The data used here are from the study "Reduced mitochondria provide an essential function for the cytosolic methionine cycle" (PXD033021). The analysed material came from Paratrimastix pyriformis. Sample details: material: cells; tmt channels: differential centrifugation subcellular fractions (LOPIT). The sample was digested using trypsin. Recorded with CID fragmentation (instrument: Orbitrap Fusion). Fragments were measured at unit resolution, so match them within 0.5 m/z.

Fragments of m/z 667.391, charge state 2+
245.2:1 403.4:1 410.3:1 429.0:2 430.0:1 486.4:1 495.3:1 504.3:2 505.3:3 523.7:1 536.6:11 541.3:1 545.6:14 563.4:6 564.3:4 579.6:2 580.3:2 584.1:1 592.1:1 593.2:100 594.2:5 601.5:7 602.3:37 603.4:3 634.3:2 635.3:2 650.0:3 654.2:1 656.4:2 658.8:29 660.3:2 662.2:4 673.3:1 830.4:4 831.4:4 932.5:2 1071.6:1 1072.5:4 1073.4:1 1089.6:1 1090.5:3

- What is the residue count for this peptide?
  10 amino acid residues.

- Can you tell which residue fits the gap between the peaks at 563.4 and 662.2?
  Gap: 98.8 | Match: valine (V) | Residue mass: 99.1

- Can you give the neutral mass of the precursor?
  Computed: 1332.767 Da. Method: (m/z − 1.00728) × 2.

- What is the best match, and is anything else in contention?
  [TMT6plex]-WFVPATGTLL
Certainty: 99%
Next best: none close

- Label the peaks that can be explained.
    504.3 y5
  563.4 b2
  662.2 b3
  830.4 b5
  634.3 a3